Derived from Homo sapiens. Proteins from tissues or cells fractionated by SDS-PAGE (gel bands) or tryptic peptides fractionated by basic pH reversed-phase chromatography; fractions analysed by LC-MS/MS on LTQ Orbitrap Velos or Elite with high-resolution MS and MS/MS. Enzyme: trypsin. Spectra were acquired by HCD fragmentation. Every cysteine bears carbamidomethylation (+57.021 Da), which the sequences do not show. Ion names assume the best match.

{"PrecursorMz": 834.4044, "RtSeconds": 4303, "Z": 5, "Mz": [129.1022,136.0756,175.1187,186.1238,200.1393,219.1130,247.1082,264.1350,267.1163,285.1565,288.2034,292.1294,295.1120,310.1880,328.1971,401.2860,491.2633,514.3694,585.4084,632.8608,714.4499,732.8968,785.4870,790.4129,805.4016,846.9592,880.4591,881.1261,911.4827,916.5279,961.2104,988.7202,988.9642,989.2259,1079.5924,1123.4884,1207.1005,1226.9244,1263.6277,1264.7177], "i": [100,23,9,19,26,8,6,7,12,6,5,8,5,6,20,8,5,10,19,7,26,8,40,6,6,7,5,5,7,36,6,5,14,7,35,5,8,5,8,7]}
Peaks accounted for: [(175.1187, "y1 +R"), (288.2034, "y2 +L"), (401.2860, "y3 +L"), (514.3694, "y4 +L"), (585.4084, "y5 +A"), (714.4499, "y6 +E"), (785.4870, "y7 +A"), (916.5279, "y8 +M"), (1079.5924, "y9 +Y"), (1264.7177, "y11 +GK"), (632.8608, "y11^2"), (732.8968, "y13^2 +AE"), (790.4129, "y14^2 +D"), (846.9592, "y15^2 +I"), (911.4827, "y16^2 +E"), (1207.1005, "y21^2"), (1263.6277, "y22^2 +I"), (880.4591, "y23^3 +I"), (200.1393, "b2 +AK"), (328.1971, "b3 +Q"), (491.2633, "b4 +Y"), (1123.4884, "b9"), (310.1880, "b3-H2O"), (186.1238, "internal GK"), (264.1350, "internal QY-CO"), (267.1163, "internal YM-CO"), (292.1294, "internal QY"), (295.1120, "internal YM"), (136.0756, "imm(Y)")]
ID: AKQYMEEENYDKIISECSKEIDAEGKYMAEALLLR
Chance of being right: 99%
Modified residues: only the fixed ones
Molecular formula: C180H287N45O62S3
Precursor mass error: +0.1 ppm
Explained intensity: 70%
Observed mass: 4166.986 Da